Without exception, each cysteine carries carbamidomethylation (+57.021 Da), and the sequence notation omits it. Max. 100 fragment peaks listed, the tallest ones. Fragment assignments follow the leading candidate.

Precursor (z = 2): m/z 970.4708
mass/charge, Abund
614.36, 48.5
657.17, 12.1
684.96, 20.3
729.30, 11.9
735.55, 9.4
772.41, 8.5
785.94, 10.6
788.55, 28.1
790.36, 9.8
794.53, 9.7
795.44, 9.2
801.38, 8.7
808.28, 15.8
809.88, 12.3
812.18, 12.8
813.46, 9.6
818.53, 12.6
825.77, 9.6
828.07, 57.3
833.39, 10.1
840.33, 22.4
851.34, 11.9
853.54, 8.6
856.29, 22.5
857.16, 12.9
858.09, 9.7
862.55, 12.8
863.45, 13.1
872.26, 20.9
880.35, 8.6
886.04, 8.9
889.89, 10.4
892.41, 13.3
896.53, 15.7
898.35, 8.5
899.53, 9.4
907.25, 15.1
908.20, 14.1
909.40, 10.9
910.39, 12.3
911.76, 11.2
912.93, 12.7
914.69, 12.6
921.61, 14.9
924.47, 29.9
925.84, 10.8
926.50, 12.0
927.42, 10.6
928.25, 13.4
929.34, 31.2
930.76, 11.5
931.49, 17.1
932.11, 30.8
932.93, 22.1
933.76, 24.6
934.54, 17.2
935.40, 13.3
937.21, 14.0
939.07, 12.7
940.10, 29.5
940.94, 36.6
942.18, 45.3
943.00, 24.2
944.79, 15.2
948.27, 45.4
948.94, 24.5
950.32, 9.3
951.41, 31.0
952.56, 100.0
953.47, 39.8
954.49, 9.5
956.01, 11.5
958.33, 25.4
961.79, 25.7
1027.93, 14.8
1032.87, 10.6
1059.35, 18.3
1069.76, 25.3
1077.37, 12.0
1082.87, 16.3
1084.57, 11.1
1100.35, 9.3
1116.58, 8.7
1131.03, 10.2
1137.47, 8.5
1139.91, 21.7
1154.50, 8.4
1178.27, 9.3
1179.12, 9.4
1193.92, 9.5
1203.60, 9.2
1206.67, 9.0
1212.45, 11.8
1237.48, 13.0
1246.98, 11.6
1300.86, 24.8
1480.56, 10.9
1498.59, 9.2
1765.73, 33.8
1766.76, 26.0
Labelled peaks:
  828.07 y15(2+)
  840.33 y8
  856.29 b8
  857.16 b8 iso1
  953.47 y9
  954.49 y9 iso1
  1084.57 y10
  1100.35 b10
  1237.48 b11
  1498.59 y14
  1765.73 b17
  1766.76 b17 iso1
Peptide matches:
1. VADRSPTEMLHSTPAGDR	0.90
PTMs: none
Calculated mass: 1938.9218 Da
Matched intensity: 15%
Protein match: Transmembrane protein 41B (Tmem41b, Q8K1A5)
Protein positions: 6-23
Taxon: Mus musculus

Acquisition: The sample was obtained from Mus musculus. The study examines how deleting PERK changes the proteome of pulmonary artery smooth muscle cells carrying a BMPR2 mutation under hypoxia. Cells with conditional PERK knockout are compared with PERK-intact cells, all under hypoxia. The sample: material: pulmonary artery smooth muscle cells; genotype: BMPR2 mutant, PERK conditional knockout; treatment: hypoxia. The peptides result from digestion with trypsin. Source instrument: Orbitrap Fusion ETD. Expect fragment mass errors of up to 0.5 m/z.